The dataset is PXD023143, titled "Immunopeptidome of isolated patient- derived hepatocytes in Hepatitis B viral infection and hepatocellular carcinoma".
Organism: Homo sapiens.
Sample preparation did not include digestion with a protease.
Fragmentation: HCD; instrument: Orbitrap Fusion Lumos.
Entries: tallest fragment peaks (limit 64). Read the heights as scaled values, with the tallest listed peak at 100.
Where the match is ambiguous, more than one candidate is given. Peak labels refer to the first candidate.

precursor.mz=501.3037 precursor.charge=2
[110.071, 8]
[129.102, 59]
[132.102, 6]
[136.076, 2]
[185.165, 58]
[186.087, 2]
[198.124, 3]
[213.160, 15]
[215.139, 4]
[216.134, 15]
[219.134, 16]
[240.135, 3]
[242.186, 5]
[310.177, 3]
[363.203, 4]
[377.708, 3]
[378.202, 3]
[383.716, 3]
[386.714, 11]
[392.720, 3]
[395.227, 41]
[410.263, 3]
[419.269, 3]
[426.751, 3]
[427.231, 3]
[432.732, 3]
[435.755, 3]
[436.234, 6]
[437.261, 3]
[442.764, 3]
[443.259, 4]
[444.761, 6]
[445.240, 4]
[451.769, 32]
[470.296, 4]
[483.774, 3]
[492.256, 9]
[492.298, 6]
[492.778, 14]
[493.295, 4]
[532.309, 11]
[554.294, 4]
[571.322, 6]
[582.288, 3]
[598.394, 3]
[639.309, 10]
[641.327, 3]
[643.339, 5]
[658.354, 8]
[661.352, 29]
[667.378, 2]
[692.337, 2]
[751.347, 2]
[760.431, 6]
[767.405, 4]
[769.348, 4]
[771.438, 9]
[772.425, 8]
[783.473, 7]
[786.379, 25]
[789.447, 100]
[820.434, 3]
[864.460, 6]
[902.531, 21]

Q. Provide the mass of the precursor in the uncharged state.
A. Multiplying (m/z − 1.00728) by 2 gives a neutral mass of 1000.593 Da.

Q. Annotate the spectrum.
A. 132.10 y1 +L, 219.13 y2 +S, 532.31 y5 +KGQ, 661.35 y6 +E, 789.45 y7 +K, 395.23 y7++, 902.53 y8 +L, 451.77 y8++, 213.16 b2 +VL, 470.30 b4 +KE, 598.39 b5 +K, 783.47 b7 +GQ, 435.76 b8++ +S, 643.34 y6-H2O, 771.44 y7-H2O, 772.43 y7-NH3, 386.71 y7-NH3++, 442.76 y8-H2O++, 443.26 y8-NH3++, 426.75 b8-H2O++, 185.17 a2, 492.30 parent-H2O++, 186.09 GQ internal, 242.19 LK internal

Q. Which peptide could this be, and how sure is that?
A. VLKEKGQSL 0.99
Likely also present: SKFGTGNKY/2 at m/z 501.26, with 216.13 b2, 310.18 y2, 363.20 b3, 582.29 y5, 639.31 y6, 692.34 b7, 786.38 y7, 820.43 b8